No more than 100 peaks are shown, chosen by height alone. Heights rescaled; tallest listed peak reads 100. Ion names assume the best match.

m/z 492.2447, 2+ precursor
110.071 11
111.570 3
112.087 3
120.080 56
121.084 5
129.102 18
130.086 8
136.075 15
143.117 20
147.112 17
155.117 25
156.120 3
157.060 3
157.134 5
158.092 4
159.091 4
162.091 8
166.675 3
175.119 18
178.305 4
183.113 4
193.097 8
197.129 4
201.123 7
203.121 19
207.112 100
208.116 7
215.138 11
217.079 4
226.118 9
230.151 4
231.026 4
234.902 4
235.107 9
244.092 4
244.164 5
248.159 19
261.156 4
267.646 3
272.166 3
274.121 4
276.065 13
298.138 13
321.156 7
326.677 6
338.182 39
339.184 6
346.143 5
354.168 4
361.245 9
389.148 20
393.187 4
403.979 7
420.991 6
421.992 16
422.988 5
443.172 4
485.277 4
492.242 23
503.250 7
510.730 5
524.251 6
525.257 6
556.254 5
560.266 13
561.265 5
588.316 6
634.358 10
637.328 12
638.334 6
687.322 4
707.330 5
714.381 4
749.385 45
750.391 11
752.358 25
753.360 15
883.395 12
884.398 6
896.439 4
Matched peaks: 120.080 (immonium F), 121.084 (immonium F isotope), 129.102 (y1-H2O), 130.086 (y1-NH3), 147.112 (y1), 207.112 (a2), 208.116 (a2 isotope), 230.151 (y2-H2O), 235.107 (b2), 248.159 (y2), 361.245 (y3), 389.148 (int DC[Carbamidomethyl]L), 492.242 (p++), 634.358 (y5), 749.385 (y6), 750.391 (y6 isotope)
Shortlist: {"SFDC[Carbamidomethyl]LITK": 0.99}
Monoisotopic mass: 982.4794 Da
Share of listed intensity explained: 41%
Bond coverage: 5 of 7
Neutral mass: 982.475 Da
Likely interfering peptide: VMDLADYR (2+), giving 175.119 (y1), 338.182 (y2), 346.143 (b3), 637.328 (y5), 752.358 (y6), 883.395 (y7)

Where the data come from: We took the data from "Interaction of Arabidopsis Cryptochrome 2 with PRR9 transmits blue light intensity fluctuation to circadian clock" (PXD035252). The material is from Arabidopsis thaliana. The sample: genotype: PRR9:PRR9-GFP transgenic; material: seedlings; treatment: blue light 40 µmol m-2 s-1; time: 5 h blue light from ZT0 (ZT5); medium: MS medium with 3% sucrose; extract: GFP-Trap immunoprecipitation of PRR9-GFP, on-bead trypsin digest. Proteolysis was carried out with trypsin. Fragmentation was carried out by HCD, with Orbitrap Fusion Lumos as the instrument.